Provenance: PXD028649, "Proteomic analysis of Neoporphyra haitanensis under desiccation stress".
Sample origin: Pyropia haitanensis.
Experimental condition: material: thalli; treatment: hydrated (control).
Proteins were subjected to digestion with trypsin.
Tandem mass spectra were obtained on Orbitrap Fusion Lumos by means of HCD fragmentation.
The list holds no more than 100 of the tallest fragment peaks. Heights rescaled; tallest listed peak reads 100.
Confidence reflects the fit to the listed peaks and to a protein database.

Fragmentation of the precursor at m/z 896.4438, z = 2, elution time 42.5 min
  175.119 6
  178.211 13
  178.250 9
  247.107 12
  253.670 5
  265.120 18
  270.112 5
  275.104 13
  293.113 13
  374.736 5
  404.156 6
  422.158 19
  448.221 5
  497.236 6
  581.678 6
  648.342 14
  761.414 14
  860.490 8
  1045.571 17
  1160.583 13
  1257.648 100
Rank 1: EYELPDGQVITVGSER
Confidence: 0.99
Next best: nothing close
Modifications: none
Share of listed intensity explained: 82%
Bond coverage: 10 of 15
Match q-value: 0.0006
Source protein: Uncharacterized protein (I4F81_008167, A0ACC3C7A1)
Position in protein: 237-252
Measured neutral mass: 1790.873 Da
Order not fixed by the main ion series: E1-Y2, G7-Q8, T11-V12, G13-E15
What each peak is: 175.119 -> y1, 265.120 -> a2, 270.112 -> PDG internal, 275.104 -> b2-H2O, 293.113 -> b2, 422.158 -> b3, 448.221 -> y4, 497.236 -> PDGQV internal, 648.342 -> y6, 761.414 -> y7, 860.490 -> y8, 1045.571 -> y10, 1160.583 -> y11, 1257.648 -> y12